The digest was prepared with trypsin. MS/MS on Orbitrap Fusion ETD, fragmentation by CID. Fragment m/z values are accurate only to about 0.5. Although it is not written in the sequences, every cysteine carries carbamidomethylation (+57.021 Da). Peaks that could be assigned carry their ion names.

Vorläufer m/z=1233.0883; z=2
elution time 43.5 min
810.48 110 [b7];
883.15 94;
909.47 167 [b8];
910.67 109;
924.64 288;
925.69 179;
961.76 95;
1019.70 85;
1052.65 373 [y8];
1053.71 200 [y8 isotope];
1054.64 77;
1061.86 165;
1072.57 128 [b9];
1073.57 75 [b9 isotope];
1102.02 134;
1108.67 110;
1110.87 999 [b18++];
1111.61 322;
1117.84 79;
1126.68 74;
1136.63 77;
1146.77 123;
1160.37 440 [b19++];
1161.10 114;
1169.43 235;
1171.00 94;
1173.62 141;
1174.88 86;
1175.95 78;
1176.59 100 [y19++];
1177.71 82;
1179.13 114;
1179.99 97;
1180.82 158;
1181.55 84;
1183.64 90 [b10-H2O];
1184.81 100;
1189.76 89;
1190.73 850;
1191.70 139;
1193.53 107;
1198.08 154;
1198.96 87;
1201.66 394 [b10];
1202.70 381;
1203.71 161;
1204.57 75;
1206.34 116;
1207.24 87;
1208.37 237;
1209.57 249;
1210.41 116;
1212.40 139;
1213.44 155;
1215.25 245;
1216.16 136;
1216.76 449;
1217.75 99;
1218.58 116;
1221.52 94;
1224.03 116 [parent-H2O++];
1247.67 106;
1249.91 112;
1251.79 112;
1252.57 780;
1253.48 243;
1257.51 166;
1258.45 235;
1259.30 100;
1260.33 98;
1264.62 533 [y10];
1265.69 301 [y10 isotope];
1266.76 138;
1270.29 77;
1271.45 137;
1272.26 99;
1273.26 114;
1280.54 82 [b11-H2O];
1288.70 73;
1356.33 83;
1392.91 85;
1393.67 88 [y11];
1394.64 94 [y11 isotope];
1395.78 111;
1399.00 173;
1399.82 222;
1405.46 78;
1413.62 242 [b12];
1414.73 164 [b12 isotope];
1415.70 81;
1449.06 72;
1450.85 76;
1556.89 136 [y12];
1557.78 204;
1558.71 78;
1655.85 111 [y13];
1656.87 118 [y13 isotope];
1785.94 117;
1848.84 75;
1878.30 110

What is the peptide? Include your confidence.
LTESLHEVYEPDWYGREDVK
Match probability: 99%
Alternatives: none

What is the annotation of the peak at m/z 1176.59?
The peak at m/z 1176.59 comes from y19++, that is, the last 19 residues (TESLHEVYEPDWYGREDVK), charge 2+.

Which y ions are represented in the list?
y8, y10, y11, y12, y13 and y19.

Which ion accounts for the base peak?
m/z 1110.87 corresponds to b18++, i.e. the first 18 residues (LTESLHEVYEPDWYGRED), charge 2+.

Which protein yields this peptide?
Amphiphysin (Amph, Q7TQF7), residues 77 to 96 (other genes whose proteins hold it: 1).